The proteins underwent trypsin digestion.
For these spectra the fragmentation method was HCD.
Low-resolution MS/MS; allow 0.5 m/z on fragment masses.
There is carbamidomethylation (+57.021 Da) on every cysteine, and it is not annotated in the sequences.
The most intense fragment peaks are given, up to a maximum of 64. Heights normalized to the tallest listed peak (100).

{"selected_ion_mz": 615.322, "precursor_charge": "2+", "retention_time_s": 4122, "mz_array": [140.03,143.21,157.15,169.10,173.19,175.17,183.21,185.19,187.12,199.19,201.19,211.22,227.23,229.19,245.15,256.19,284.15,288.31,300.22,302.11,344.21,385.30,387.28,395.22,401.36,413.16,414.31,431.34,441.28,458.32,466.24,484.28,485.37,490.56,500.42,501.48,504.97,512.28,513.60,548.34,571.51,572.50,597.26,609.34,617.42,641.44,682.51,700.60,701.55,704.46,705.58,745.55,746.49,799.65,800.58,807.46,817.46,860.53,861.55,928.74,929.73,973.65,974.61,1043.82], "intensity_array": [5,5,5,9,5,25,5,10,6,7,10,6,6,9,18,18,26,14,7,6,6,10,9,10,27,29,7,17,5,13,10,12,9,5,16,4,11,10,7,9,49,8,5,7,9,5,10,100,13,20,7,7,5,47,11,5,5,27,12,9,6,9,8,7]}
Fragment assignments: y1 +R (175.17), y2 +L (288.31), y3 +I (401.36), y4 +V (500.42), y5 +A (571.51), y6 +E (700.60), y7 +V (799.65), y8 +E (928.74), y9 +D (1043.82), b2 +EG (187.12), b3 +D (302.11), b4 +E (431.34), y1-H2O (157.15), y6-H2O (682.51), b2-H2O (169.10), b3-H2O (284.15), b4-H2O (413.16), b5-H2O (512.28), b6-H2O (641.44), b4-H2O isotope (414.31), y4 isotope (501.48), y5 isotope (572.50), y6 isotope (701.55), y7 isotope (800.58), y8 isotope (929.73)
Rank 1: EGDEVEAVILR
Assignment confidence: 99%
Mods: none
Chemical formula: C52H88N14O20
Share of listed intensity explained: 57%
Bond coverage: 9 of 10
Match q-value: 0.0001
Organism: Deinococcus radiodurans
Residues the ladder does not order: E1-G2